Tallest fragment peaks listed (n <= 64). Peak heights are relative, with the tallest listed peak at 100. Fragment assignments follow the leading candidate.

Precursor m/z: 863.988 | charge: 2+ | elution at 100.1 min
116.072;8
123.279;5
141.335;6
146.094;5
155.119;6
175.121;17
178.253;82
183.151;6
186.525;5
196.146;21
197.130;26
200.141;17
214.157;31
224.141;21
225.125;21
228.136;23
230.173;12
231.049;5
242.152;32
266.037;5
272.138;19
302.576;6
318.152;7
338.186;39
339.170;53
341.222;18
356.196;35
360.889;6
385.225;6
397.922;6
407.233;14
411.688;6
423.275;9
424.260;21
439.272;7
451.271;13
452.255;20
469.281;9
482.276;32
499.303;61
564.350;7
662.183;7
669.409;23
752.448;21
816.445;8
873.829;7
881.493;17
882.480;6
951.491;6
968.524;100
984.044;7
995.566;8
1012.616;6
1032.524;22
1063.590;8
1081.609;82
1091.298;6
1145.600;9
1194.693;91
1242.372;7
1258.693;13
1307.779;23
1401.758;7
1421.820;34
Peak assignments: y1 at 175.12, a2 at 214.16, b2-H2O at 224.14, b2-NH3 at 225.13, b2 at 242.15, y2-NH3 at 272.14, internal M[+15.9949]GL at 318.15, b3-H2O at 338.19, b3-NH3 at 339.17, internal LNI at 341.22, b3 at 356.20, y3-NH3 at 385.23, b4-H2O at 451.27, b4-NH3 at 452.26, b4 at 469.28, y4-NH3 at 482.28, y4 at 499.30, b5-H2O at 564.35, y6 at 669.41, y7-CH4SO at 752.45, y7 at 816.45, y8-CH4SO at 881.49, y9-CH4SO at 968.52, y9 at 1032.52, y10-CH4SO at 1081.61, y10 at 1145.60, y11-CH4SO at 1194.69, y11 at 1258.69, y12-CH4SO at 1307.78, y13-CH4SO at 1421.82
Putative IDs:
  QLNILISEM[+15.9949]GLPLNR (prob. 0.99)
Mods: oxidation on M9; Elemental formula: C75H131N21O23S; Calculated mass: 1725.9447 Da; Matched intensity: 70%; Species: Desulfitobacterium hafniense; Precursor neutral mass: 1725.961 Da

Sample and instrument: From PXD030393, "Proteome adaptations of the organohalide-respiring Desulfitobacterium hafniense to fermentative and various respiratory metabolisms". The biological material was derived from Desulfitobacterium hafniense DCB-2. Recorded for this sample: strain: DCB-2; material: cells; extract: OFF-Gel peptide fraction; fraction: 05. Digestion: trypsin. Instrument used: Orbitrap Fusion Lumos. Fragmentation used: HCD.